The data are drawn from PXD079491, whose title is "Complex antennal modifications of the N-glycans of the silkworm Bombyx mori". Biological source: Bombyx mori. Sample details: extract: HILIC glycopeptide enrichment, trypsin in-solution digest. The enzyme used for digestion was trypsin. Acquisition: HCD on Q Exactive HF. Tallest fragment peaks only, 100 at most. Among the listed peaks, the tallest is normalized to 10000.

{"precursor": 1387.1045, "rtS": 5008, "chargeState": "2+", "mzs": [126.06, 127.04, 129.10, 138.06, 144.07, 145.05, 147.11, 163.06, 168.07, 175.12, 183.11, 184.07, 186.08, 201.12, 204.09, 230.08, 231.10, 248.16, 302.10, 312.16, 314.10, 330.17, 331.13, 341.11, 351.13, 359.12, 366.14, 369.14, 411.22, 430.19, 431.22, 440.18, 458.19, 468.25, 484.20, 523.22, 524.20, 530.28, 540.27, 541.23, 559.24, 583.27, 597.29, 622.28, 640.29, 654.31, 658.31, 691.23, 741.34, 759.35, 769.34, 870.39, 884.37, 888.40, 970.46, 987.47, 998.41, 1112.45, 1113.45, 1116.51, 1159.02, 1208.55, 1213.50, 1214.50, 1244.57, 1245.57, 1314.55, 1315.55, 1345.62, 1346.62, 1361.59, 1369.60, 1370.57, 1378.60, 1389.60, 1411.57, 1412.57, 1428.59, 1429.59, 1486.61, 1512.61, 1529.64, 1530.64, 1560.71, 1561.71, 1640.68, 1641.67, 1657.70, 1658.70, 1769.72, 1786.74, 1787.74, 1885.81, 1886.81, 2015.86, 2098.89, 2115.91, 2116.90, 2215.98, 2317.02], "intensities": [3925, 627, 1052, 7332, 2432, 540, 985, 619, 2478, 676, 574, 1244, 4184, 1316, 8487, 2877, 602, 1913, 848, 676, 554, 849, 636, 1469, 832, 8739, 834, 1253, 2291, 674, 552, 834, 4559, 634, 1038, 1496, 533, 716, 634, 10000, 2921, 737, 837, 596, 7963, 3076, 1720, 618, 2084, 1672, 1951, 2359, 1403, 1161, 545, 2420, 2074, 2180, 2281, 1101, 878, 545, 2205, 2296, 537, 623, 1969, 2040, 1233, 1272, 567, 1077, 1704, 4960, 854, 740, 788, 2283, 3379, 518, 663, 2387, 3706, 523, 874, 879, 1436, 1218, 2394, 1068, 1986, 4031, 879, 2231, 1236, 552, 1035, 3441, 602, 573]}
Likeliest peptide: [+57.0215]-DGEVTVTEVEQTNTTNNDDGGEYTK
Assignment confidence: 0.70
Next best: none in contention
Precursor neutral mass: 2772.194 Da
Fragment annotation: 129.10 [y1-H2O] | 147.11 [y1] | 183.11 [internal-VT-H2O] | 201.12 [internal-VT] | 230.08 [b2] | 231.10 [internal-TE] | 248.16 [y2] | 312.16 [internal-EVT-H2O] | 330.17 [internal-EVT] | 331.13 [a3] | 341.11 [b3-H2O] | 359.12 [b3] | 411.22 [y3] | 430.19 [a4] | 431.22 [internal-TVTE] | 440.18 [b4-H2O] | 458.19 [b4] | 540.27 [y4] | 541.23 [b5-H2O] | 559.24 [b5] | 597.29 [y5] | 640.29 [b6-H2O] | 654.31 [y6] | 658.31 [b6] | 741.34 [b7-H2O] | 759.35 [b7] | 769.34 [y7] | 870.39 [b8-H2O] | 884.37 [y8] | 888.40 [b8] | 987.47 [b9] | 998.41 [y9] | 1112.45 [y10] | 1113.45 [y10 isotope] | 1116.51 [b10] | 1213.50 [y11] | 1214.50 [y11 isotope] | 1244.57 [b11] | 1245.57 [b11 isotope] | 1314.55 [y12] | 1315.55 [y12 isotope] | 1345.62 [b12] | 1346.62 [b12 isotope] | 1411.57 [y13-NH3] | 1412.57 [y13-NH3 isotope] | 1428.59 [y13] | 1429.59 [y13 isotope] | 1512.61 [y14-NH3] | 1529.64 [y14] | 1530.64 [y14 isotope] | 1560.71 [b14] | 1561.71 [b14 isotope] | 1640.68 [y15-NH3] | 1641.67 [y15-NH3 isotope] | 1657.70 [y15] | 1658.70 [y15 isotope] | 1769.72 [y16-NH3] | 1786.74 [y16] | 1787.74 [y16 isotope] | 1885.81 [y17] | 2098.89 [y19-NH3] | 2115.91 [y19]